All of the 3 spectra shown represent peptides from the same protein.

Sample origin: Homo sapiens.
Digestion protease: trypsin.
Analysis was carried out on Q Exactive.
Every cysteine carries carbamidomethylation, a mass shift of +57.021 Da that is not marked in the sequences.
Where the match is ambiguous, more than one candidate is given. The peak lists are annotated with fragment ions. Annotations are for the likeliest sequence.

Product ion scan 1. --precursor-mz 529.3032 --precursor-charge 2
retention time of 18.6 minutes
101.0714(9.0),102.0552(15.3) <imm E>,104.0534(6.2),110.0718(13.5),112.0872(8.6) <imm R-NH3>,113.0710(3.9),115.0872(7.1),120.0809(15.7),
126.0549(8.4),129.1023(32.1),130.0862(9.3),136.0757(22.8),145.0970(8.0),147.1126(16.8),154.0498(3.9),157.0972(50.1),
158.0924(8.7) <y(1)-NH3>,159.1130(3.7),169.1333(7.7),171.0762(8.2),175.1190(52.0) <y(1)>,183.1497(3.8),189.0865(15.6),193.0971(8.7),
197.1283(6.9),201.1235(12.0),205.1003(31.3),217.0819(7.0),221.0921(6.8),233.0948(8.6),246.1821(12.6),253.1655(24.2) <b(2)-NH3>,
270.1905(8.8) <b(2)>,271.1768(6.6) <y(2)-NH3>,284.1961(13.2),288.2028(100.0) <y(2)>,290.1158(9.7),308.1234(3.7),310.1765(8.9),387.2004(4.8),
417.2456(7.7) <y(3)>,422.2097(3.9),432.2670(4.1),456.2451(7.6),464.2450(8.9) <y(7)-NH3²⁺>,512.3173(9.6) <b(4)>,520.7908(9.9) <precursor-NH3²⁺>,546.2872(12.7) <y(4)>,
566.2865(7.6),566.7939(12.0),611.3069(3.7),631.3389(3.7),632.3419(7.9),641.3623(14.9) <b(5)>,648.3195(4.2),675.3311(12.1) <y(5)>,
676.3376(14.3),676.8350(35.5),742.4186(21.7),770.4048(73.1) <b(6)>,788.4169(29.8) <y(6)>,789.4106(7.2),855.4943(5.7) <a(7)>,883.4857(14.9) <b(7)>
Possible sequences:
#1 LRIEEEIR [99%]

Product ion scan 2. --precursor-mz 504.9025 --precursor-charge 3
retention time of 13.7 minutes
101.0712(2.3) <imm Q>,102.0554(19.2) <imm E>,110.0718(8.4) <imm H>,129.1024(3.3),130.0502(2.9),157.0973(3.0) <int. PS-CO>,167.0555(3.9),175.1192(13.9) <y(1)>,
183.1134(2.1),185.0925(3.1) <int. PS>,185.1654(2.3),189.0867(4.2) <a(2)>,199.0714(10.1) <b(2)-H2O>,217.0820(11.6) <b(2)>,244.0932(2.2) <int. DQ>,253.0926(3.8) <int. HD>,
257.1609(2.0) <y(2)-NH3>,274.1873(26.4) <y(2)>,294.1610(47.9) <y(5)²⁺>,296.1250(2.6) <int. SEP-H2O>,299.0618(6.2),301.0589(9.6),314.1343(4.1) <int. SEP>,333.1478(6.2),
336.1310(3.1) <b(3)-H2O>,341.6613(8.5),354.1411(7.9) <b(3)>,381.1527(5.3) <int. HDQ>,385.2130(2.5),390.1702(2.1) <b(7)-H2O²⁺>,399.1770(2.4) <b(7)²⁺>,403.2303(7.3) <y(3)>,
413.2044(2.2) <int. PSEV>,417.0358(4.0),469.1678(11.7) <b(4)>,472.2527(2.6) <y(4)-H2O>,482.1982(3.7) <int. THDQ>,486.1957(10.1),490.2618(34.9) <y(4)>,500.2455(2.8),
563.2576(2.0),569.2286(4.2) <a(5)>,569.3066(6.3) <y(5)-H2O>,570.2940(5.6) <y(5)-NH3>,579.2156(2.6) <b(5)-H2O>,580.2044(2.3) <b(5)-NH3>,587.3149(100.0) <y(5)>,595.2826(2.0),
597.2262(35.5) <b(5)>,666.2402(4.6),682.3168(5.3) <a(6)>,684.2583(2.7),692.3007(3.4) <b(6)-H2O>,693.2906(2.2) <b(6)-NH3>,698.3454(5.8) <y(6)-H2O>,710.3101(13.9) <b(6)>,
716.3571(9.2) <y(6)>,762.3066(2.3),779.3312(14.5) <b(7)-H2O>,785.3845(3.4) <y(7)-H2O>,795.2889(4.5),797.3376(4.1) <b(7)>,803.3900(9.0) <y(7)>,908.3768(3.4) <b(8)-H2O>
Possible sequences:
#1 DTHDQLSEPSEVR [99%]

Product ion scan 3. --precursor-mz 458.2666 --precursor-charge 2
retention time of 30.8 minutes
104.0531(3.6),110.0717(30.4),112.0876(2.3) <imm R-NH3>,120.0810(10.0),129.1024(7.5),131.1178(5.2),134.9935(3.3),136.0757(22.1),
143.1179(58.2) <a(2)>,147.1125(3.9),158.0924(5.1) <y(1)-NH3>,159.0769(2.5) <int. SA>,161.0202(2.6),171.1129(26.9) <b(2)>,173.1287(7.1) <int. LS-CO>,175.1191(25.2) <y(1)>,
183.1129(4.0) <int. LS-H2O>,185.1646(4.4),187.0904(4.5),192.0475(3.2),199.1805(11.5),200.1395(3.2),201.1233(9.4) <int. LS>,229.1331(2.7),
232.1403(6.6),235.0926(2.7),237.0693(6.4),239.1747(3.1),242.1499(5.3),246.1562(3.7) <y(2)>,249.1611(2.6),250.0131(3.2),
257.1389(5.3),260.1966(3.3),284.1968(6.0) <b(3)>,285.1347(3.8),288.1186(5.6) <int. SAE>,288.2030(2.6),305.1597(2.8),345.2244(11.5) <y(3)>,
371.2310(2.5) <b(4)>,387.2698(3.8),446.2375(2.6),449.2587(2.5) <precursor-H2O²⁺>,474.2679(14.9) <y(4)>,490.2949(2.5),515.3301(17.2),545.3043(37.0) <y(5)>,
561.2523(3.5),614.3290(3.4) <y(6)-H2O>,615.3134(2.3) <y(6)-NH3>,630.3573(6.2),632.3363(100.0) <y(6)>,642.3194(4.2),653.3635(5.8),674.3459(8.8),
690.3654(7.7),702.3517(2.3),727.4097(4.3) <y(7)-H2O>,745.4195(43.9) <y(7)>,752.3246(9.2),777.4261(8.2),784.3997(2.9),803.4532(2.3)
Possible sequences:
#1 GLLSAEVAR [99%]

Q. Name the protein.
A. Plectin (PLEC, Q15149).